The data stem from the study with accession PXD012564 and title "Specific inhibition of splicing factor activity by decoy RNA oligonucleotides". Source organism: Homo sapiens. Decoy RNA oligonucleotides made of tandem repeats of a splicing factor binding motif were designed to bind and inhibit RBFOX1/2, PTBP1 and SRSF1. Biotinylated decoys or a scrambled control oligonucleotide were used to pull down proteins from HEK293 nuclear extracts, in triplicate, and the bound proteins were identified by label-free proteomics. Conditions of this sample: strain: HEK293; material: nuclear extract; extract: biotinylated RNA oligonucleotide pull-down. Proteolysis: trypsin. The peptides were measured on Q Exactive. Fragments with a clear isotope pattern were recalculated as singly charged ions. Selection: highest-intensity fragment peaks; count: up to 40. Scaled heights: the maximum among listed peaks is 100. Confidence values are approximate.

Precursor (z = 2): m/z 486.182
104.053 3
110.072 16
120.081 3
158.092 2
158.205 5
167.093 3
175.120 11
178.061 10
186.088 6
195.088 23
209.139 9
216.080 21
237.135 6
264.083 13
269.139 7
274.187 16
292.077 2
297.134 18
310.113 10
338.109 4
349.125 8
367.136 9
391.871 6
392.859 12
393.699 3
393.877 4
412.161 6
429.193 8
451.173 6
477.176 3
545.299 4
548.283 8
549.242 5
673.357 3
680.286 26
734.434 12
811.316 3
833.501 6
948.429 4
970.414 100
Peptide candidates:
1) C[+57.0215]MMC[+57.0215]DVR, 99%
PTMs: carbamidomethylation on C1 and carbamidomethylation on C4 | Chemical formula: C35H62N12O12S4 | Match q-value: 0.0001 | From protein: YY1-associated factor 2 (YAF2, Q8IY57) | Organism: Homo sapiens
Fragment assignments:
104.053: imm(M)
158.092: y1-NH3
175.120: y1
264.083: a2
274.187: y2
292.077: b2
477.176: prec-H2O++
549.242: y4
680.286: y5
811.316: y6